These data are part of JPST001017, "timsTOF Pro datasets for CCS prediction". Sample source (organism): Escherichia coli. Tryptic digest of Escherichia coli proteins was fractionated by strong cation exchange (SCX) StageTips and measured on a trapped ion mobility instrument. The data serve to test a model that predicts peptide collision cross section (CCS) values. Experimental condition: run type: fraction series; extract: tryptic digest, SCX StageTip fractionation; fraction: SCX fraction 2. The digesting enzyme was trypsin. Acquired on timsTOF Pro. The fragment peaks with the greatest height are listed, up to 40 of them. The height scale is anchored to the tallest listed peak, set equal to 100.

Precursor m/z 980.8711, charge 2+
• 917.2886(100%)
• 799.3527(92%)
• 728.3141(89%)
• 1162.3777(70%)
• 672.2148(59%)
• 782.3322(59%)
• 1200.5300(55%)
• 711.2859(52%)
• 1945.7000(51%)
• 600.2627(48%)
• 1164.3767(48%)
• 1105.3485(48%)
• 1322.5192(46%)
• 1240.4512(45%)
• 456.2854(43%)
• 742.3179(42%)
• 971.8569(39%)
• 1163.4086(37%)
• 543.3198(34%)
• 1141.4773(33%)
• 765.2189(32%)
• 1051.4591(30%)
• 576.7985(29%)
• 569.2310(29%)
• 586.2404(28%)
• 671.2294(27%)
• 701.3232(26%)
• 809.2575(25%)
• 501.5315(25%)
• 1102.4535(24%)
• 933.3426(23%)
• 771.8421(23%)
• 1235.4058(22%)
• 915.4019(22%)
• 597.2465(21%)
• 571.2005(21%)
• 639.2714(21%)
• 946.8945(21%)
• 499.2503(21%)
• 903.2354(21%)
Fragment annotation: [(672.2148, "y7"), (917.2886, "y10 +GGM"), (1105.3485, "y12 +GM"), (1162.3777, "y13 +G"), (600.2627, "b6"), (728.3141, "b8 +GA"), (799.3527, "b9 +A"), (1240.4512, "y15-CH4SO"), (639.2714, "b7-H2O"), (711.2859, "b8-NH3"), (782.3322, "b9-NH3"), (1141.4773, "b14-NH3"), (971.8569, "p-H2O²⁺")]
ID: NDAADLGAAGGMGGMGGM(ox)GGM(ox)M
Confidence: weak
Other contenders: NDAADLGAAGGMGGMGGM(ox)GGMM(ox) (very weak); NDAADLGAAGGMGGMGGMGGM(ox)M(ox) (very weak)
Same sequence; the site is what is uncertain.
Measured neutral mass: 1959.728 Da